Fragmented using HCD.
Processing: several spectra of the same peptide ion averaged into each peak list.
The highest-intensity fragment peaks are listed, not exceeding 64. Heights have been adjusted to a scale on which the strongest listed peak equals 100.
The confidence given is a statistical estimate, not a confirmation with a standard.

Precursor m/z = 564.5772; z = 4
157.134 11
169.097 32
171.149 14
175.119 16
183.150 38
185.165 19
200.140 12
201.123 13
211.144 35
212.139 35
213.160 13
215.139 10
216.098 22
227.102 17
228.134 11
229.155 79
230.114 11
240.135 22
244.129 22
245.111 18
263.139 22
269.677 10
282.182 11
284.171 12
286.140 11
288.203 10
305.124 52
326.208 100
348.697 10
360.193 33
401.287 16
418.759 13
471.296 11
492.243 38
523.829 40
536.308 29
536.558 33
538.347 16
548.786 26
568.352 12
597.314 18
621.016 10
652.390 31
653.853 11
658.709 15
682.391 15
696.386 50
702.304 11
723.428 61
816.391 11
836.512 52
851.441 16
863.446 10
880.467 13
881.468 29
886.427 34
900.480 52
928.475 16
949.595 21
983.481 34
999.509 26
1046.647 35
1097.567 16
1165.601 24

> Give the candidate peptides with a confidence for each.
1. IPALAERTEDIPLLANHLLR | very high, 99%

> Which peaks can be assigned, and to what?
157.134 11 ?
169.097 32 ?
171.149 14 ?
175.119 16 y1
183.150 38 a2
185.165 19 ?
200.140 12 ?
201.123 13 ?
211.144 35 b2
212.139 35 ?
213.160 13 ?
215.139 10 ?
216.098 22 ?
227.102 17 ?
228.134 11 ?
229.155 79 ?
230.114 11 ?
240.135 22 ?
244.129 22 ?
245.111 18 ?
263.139 22 ?
269.677 10 y4^2
282.182 11 b3
284.171 12 ?
286.140 11 ?
288.203 10 y2
305.124 52 ?
326.208 100 ?
348.697 10 ?
360.193 33 ?
401.287 16 y3
418.759 13 y7^2
471.296 11 ?
492.243 38 ?
523.829 40 y9^2
536.308 29 y19^4
536.558 33 y19^4 iso1
538.347 16 y4
548.786 26 b10^2
568.352 12 ?
597.314 18 ?
621.016 10 y16^3
652.390 31 y5
653.853 11 b12^2
658.709 15 y17^3
682.391 15 y18^3
696.386 50 ?
702.304 11 ?
723.428 61 y6
816.391 11 ?
836.512 52 y7
851.441 16 ?
863.446 10 ?
880.467 13 ?
881.468 29 ?
886.427 34 ?
900.480 52 ?
928.475 16 ?
949.595 21 y8
983.481 34 ?
999.509 26 ?
1046.647 35 y9
1097.567 16 ?
1165.601 24 ?